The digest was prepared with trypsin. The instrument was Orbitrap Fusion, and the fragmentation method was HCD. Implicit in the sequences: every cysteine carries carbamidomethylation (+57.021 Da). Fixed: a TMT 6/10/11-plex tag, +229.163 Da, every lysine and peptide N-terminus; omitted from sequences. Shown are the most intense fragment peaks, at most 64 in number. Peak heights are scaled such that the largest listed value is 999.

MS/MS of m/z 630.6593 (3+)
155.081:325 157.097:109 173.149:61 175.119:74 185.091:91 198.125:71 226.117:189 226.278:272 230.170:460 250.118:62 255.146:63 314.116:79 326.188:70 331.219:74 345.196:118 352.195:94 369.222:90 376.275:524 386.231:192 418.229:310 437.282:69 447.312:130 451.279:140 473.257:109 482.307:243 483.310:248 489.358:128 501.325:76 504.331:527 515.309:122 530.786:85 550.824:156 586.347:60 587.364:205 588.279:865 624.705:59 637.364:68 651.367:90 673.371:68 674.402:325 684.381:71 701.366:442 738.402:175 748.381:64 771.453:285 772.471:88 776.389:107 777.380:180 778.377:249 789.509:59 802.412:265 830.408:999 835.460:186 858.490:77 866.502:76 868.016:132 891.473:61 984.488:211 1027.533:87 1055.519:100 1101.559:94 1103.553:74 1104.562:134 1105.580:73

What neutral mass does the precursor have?
Mass (neutral) 1888.956 Da, computed as (m/z − 1.00728) × 3.

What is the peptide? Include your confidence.
DQDLEPGAPSM[Oxidation]GAK
Posterior probability: 99%

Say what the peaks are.
830.408: b5
588.279: b3
504.331: y3
376.275: y1
230.170: intact tag
701.366: b4
155.081: internal PG
674.402: y5-CH4SO
418.229: y6 2+
771.453: y6-CH4SO
802.412: a5
984.488: b7
386.231: y6-CH4SO 2+
226.117: internal PGA
835.460: y6
738.402: y5
447.312: y2
345.196: b1
473.257: b2
157.097: internal PS-CO
1055.519: b8
185.091: internal PS
651.367: y4
530.786: y9 2+
326.188: y4 2+
673.371: a4

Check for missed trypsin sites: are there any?
The peptide contains none.

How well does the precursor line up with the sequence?
m/z (calc) = 630.6608; error = -2.4 ppm.

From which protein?
Bifunctional glutamate/proline--tRNA ligase (EPRS1, P07814), residues 1464 to 1477.